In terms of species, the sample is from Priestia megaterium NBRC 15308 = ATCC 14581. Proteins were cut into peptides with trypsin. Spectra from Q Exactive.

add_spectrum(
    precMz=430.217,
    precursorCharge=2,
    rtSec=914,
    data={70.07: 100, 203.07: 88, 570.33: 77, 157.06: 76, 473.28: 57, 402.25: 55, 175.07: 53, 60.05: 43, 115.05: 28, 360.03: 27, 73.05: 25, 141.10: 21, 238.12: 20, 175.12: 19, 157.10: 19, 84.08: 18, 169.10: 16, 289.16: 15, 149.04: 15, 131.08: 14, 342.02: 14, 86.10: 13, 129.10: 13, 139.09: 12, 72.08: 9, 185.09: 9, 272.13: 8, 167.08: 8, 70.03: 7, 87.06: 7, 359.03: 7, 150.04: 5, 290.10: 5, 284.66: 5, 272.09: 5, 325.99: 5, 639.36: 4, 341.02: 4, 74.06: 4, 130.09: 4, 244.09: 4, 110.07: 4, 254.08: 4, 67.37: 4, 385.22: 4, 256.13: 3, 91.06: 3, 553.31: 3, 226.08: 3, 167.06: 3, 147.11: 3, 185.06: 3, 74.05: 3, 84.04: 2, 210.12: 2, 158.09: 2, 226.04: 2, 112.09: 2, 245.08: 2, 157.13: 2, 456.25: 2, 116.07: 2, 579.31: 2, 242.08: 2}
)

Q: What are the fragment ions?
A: 175.12 y1 +R | 289.16 y2 +N | 402.25 y3 +L | 473.28 y4 +A | 570.33 y5 +P | 203.07 b2 +SD | 290.10 b3 +S | 158.09 y1-17 | 272.13 y2-17 | 385.22 y3-17 | 456.25 y4-17 | 553.31 y5-17 | 639.36 y6-18 | 185.06 b2-18 | 272.09 b3-18 | 60.05 a1 | 175.07 a2 | 141.10 internal PA-28 | 157.10 internal SP-28 | 167.08 internal SP-18 | 169.10 internal PA | 185.09 internal SP | 238.12 internal SPA-18 | 256.13 internal SPA | 70.07 P immonium | 86.10 L/I immonium | 87.06 N immonium | 112.09 R-17 immonium

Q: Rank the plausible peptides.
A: SDSPALNR (firm, 99%)

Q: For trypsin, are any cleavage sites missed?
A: None were missed.